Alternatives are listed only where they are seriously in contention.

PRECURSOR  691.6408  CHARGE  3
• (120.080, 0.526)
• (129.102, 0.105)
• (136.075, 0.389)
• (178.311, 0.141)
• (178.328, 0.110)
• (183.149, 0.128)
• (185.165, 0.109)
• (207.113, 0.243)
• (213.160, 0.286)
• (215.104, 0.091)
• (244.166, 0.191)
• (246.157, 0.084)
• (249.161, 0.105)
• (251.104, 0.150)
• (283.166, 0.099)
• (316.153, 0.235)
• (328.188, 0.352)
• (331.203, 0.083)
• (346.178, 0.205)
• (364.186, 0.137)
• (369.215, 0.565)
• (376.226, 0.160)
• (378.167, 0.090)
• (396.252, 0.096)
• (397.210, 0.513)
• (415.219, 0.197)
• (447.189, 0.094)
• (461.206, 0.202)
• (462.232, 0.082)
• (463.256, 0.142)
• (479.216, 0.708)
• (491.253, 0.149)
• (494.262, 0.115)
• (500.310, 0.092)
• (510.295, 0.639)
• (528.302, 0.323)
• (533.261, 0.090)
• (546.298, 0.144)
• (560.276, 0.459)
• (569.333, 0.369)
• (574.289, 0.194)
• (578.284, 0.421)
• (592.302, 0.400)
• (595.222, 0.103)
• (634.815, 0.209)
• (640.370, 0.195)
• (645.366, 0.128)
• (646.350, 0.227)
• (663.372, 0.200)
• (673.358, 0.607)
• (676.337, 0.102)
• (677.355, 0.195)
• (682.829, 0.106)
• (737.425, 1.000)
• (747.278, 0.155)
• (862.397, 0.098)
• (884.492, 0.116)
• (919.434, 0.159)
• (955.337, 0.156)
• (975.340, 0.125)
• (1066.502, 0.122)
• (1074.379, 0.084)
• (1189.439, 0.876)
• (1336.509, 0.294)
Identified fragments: 244.166 = y2 +PK; 569.333 = y5 +PDL; 640.370 = y6 +A; 737.425 = y7 +P; 369.215 = y7^2; 884.492 = y8 +F; 862.397 = y14^2; 747.278 = b6; 975.340 = b7 +C(nem); 1189.439 = b9 +VD; 595.222 = b9^2; 1336.509 = b10 +F; 129.102 = y1-18; 491.253 = y9-18^2; 207.113 = a2; 397.210 = internal APDL; 494.262 = internal PAPDL; 120.080 = immonium F; 136.075 = immonium Y
Putative IDs:
1) AYDEHMC(nem)VDFPAPDLPK (0.99)
Modifications: N-ethylmaleimide on C7; Molecular formula: C93H133N21O29S2; Calculated monoisotopic mass: 2071.9019 Da; Cleavages seen: 8 of 16; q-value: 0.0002; Stretches of unproven order: A1-D3, E4-M6, V8-D9, P13-L15, P16-K17

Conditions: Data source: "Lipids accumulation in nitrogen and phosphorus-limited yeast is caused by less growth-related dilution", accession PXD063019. Organisms in this study: Yarrowia lipolytica and Rhodotorula toruloides. Recorded for this sample: strain: IFO0880; material: cells; method: label-free data-dependent acquisition, Orbitrap Fusion Lumos. Proteolysis was carried out with trypsin. The fragments were produced by HCD.